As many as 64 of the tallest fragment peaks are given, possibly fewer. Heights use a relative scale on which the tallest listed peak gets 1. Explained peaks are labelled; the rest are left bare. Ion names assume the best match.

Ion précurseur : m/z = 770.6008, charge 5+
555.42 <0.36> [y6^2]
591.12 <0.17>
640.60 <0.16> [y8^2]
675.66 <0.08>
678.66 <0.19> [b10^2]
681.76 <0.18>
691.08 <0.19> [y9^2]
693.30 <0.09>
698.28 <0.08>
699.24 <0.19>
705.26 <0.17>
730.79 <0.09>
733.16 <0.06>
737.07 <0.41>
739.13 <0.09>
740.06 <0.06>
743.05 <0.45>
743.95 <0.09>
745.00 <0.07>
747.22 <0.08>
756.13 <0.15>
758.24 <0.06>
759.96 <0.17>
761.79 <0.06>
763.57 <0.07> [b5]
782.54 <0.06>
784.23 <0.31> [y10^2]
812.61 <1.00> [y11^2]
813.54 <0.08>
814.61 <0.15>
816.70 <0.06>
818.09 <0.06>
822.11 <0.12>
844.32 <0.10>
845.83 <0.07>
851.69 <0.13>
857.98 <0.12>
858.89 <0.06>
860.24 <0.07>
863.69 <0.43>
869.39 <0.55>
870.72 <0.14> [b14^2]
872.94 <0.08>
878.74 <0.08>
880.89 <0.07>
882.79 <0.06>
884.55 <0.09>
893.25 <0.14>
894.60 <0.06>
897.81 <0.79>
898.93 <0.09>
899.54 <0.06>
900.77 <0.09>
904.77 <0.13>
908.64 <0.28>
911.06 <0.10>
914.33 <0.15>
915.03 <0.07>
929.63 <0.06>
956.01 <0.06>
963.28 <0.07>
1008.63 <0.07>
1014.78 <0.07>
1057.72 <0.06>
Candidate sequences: {"[+229.1629]-YVLTGRYDSAPATDGSGTALGWTVAWK[+229.1629]NNYR": "90%"}
Formula: C168[13C]8H264N44[15N]2O51
Theoretical neutral mass: 3847.9688 Da
Intensity explained: 24%
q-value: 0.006
Protein: Streptavidin (P22629)
Taxon: Streptomyces avidinii
Residues the ladder does not order: Y1-G5, R6-A10, P11-D14, G15-L20, V24-A25, W26-R31

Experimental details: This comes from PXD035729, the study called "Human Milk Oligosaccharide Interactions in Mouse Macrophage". Taxonomy: Mus musculus. Digest: trypsin. MS/MS fragmentation: CID. Fragment tolerance: 0.5 m/z.